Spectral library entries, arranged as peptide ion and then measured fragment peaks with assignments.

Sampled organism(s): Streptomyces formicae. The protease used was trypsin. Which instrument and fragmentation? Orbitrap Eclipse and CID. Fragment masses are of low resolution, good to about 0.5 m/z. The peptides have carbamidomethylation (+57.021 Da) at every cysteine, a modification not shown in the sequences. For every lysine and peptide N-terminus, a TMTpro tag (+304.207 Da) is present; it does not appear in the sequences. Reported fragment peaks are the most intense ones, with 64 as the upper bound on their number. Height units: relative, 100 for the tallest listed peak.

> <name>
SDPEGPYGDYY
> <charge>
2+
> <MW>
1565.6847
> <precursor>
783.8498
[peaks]
  m/z = 1224.47, int = 4
  m/z = 1223.52, int = 5, ann = b(9) isotope
  m/z = 1222.58, int = 32, ann = b(9)
  m/z = 1205.51, int = 2
  m/z = 1175.44, int = 5, ann = y(10)
  m/z = 1107.57, int = 5, ann = b(8)
  m/z = 1098.49, int = 3
  m/z = 1098.02, int = 3
  m/z = 1096.92, int = 3
  m/z = 1088.55, int = 3
  m/z = 1061.36, int = 2, ann = y(9) isotope
  m/z = 1060.41, int = 15, ann = y(9)
  m/z = 1051.41, int = 3, ann = b(7) isotope
  m/z = 1050.51, int = 21, ann = b(7)
  m/z = 1042.39, int = 3, ann = y(9)-H2O
  m/z = 879.35, int = 3
  m/z = 877.30, int = 3
  m/z = 835.34, int = 4, ann = y(7) isotope
  m/z = 834.29, int = 27, ann = y(7)
  m/z = 816.28, int = 2, ann = y(7)-H2O
  m/z = 809.37, int = 6
  m/z = 801.76, int = 5
  m/z = 790.41, int = 12, ann = b(5)
  m/z = 774.78, int = 8, ann = precursor-H2O++
  m/z = 772.08, int = 3
  m/z = 771.41, int = 14
  m/z = 767.03, int = 3
  m/z = 765.90, int = 28
  m/z = 764.54, int = 5
  m/z = 764.01, int = 3
  m/z = 762.17, int = 3
  m/z = 761.69, int = 3
  m/z = 761.16, int = 3
  m/z = 753.76, int = 2
  m/z = 748.98, int = 3
  m/z = 748.20, int = 2
  m/z = 736.01, int = 2
  m/z = 735.47, int = 3
  m/z = 734.58, int = 3
  m/z = 733.37, int = 38, ann = b(4)
  m/z = 731.45, int = 41
  m/z = 721.19, int = 3
  m/z = 693.36, int = 100
  m/z = 686.33, int = 3
  m/z = 684.39, int = 14
  m/z = 679.29, int = 10
  m/z = 670.31, int = 2
  m/z = 653.14, int = 4
  m/z = 634.74, int = 2
  m/z = 625.35, int = 2
  m/z = 612.80, int = 10
  m/z = 611.80, int = 26
  m/z = 602.72, int = 7
  m/z = 596.33, int = 5
  m/z = 554.26, int = 4
  m/z = 525.71, int = 3
  m/z = 517.23, int = 5, ann = y(4)
  m/z = 507.25, int = 23, ann = b(2)
  m/z = 499.17, int = 4, ann = y(4)-H2O
  m/z = 490.17, int = 3
  m/z = 451.66, int = 2
  m/z = 433.13, int = 3
  m/z = 392.21, int = 4, ann = b(1)
  m/z = 345.08, int = 10, ann = y(2)
Match confidence: 0.99

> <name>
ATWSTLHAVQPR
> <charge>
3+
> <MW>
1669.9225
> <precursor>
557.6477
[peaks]
  m/z = 965.55, int = 13, ann = b(6) isotope
  m/z = 964.55, int = 38, ann = b(6)
  m/z = 960.57, int = 27
  m/z = 959.55, int = 60
  m/z = 958.49, int = 43
  m/z = 957.51, int = 33
  m/z = 956.47, int = 23
  m/z = 954.55, int = 28
  m/z = 953.45, int = 13
  m/z = 940.55, int = 19
  m/z = 885.55, int = 15
  m/z = 851.52, int = 16, ann = b(5)
  m/z = 833.48, int = 17, ann = b(5)-H2O
  m/z = 758.77, int = 16
  m/z = 757.84, int = 9
  m/z = 757.39, int = 11
  m/z = 755.94, int = 15
  m/z = 738.42, int = 13
  m/z = 718.34, int = 12
  m/z = 711.49, int = 20
  m/z = 708.45, int = 15, ann = y(6) isotope
  m/z = 707.43, int = 61, ann = y(6)
  m/z = 701.50, int = 16
  m/z = 700.43, int = 15, ann = b(10)++
  m/z = 674.47, int = 9
  m/z = 673.44, int = 10
  m/z = 663.48, int = 13, ann = b(3)
  m/z = 636.31, int = 16, ann = b(9)++
  m/z = 602.35, int = 11
  m/z = 587.36, int = 11
  m/z = 586.81, int = 29, ann = b(8)++
  m/z = 570.38, int = 64, ann = y(5)
  m/z = 551.95, int = 15
  m/z = 551.41, int = 30, ann = b(7)++
  m/z = 549.37, int = 16
  m/z = 548.78, int = 100
  m/z = 545.73, int = 85
  m/z = 543.12, int = 20
  m/z = 540.33, int = 12
  m/z = 537.28, int = 31
  m/z = 536.77, int = 23
  m/z = 535.76, int = 11
  m/z = 531.71, int = 19
  m/z = 531.28, int = 16
  m/z = 522.82, int = 85
  m/z = 522.15, int = 19
  m/z = 513.20, int = 15
  m/z = 503.40, int = 15
  m/z = 502.42, int = 54
  m/z = 499.33, int = 48, ann = y(4)
  m/z = 497.29, int = 52
  m/z = 496.40, int = 13
  m/z = 484.26, int = 35
  m/z = 466.90, int = 13
  m/z = 464.91, int = 19
  m/z = 464.46, int = 16
  m/z = 451.41, int = 18
  m/z = 417.22, int = 17
  m/z = 408.26, int = 10
  m/z = 404.25, int = 20
  m/z = 400.19, int = 15, ann = y(3)
  m/z = 354.66, int = 11
  m/z = 354.20, int = 44, ann = y(6)++
  m/z = 272.16, int = 12, ann = y(2)
Match confidence: 0.99

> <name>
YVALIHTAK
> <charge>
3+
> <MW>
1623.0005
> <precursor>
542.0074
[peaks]
  m/z = 866.57, int = 2
  m/z = 865.56, int = 13
  m/z = 864.59, int = 14, ann = b(5)
  m/z = 761.40, int = 2
  m/z = 760.42, int = 3, ann = y(4)
  m/z = 752.44, int = 5
  m/z = 751.47, int = 7, ann = b(4)
  m/z = 735.98, int = 2
  m/z = 735.48, int = 4
  m/z = 734.95, int = 4
  m/z = 734.43, int = 3
  m/z = 733.93, int = 2
  m/z = 733.45, int = 1
  m/z = 732.89, int = 2
  m/z = 732.35, int = 1
  m/z = 726.94, int = 1
  m/z = 725.95, int = 1
  m/z = 723.91, int = 1
  m/z = 639.34, int = 1
  m/z = 638.37, int = 3, ann = b(3)
  m/z = 624.40, int = 8, ann = y(3) isotope
  m/z = 623.41, int = 17, ann = y(3)
  m/z = 587.93, int = 3
  m/z = 587.32, int = 2
  m/z = 578.97, int = 4
  m/z = 578.32, int = 3
  m/z = 552.42, int = 10
  m/z = 551.81, int = 5, ann = b(7)++
  m/z = 536.31, int = 100, ann = precursor-H2O+++
  m/z = 533.31, int = 1
  m/z = 530.39, int = 5
  m/z = 529.82, int = 2
  m/z = 529.26, int = 1
  m/z = 528.79, int = 1
  m/z = 524.27, int = 2
  m/z = 523.35, int = 6, ann = y(2) isotope
  m/z = 522.35, int = 14, ann = y(2)
  m/z = 521.56, int = 1
  m/z = 501.91, int = 17
  m/z = 501.34, int = 11, ann = b(6)++
  m/z = 487.82, int = 1
  m/z = 452.29, int = 2, ann = y(1) isotope
  m/z = 451.35, int = 7, ann = y(1)
  m/z = 428.77, int = 1
  m/z = 381.26, int = 5
  m/z = 380.73, int = 9, ann = y(4)++
  m/z = 372.24, int = 5
  m/z = 371.71, int = 9, ann = y(4)-H2O++
  m/z = 239.11, int = 1
Match confidence: 0.99

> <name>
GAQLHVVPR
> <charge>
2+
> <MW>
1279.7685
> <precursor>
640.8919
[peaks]
  m/z = 1127.65, int = 8
  m/z = 1126.65, int = 73
  m/z = 1125.61, int = 93
  m/z = 1124.62, int = 61
  m/z = 1123.62, int = 63
  m/z = 1122.64, int = 42
  m/z = 1121.58, int = 38
  m/z = 1120.64, int = 100
  m/z = 1119.66, int = 50
  m/z = 1051.60, int = 15
  m/z = 1048.62, int = 7
  m/z = 1035.50, int = 13
  m/z = 1009.58, int = 53, ann = b(7)
  m/z = 1005.53, int = 24
  m/z = 1004.50, int = 8
  m/z = 976.49, int = 10
  m/z = 919.51, int = 9, ann = y(8)
  m/z = 910.55, int = 35, ann = b(6)
  m/z = 890.49, int = 10
  m/z = 848.52, int = 10, ann = y(7)
  m/z = 830.32, int = 22
  m/z = 829.30, int = 8
  m/z = 811.44, int = 16, ann = b(5)
  m/z = 759.23, int = 17
  m/z = 758.20, int = 9
  m/z = 720.51, int = 10, ann = y(6)
  m/z = 686.45, int = 20
  m/z = 685.41, int = 20
  m/z = 674.39, int = 24, ann = b(4)
  m/z = 658.77, int = 13
  m/z = 632.43, int = 32
  m/z = 631.81, int = 67, ann = precursor-H2O++
  m/z = 623.23, int = 29
  m/z = 622.74, int = 13
  m/z = 619.21, int = 7
  m/z = 618.62, int = 10
  m/z = 618.23, int = 10
  m/z = 614.61, int = 51
  m/z = 610.66, int = 11
  m/z = 609.89, int = 8
  m/z = 608.79, int = 28
  m/z = 607.38, int = 18, ann = y(5)
  m/z = 606.05, int = 22
  m/z = 605.53, int = 10
  m/z = 605.19, int = 7
  m/z = 596.20, int = 14
  m/z = 595.35, int = 15
  m/z = 588.45, int = 28
  m/z = 576.75, int = 13
  m/z = 561.39, int = 13, ann = b(3)
  m/z = 523.36, int = 22
  m/z = 522.33, int = 41
  m/z = 505.30, int = 36, ann = b(7)++
  m/z = 503.16, int = 7
  m/z = 470.28, int = 9, ann = y(4)
  m/z = 455.75, int = 31, ann = b(6)++
  m/z = 452.31, int = 17
  m/z = 451.29, int = 47
  m/z = 433.35, int = 9, ann = b(2)
  m/z = 406.23, int = 30, ann = b(5)++
  m/z = 392.28, int = 9
  m/z = 391.16, int = 7
  m/z = 371.24, int = 15, ann = y(3)
  m/z = 272.13, int = 19, ann = y(2)
Match confidence: 0.99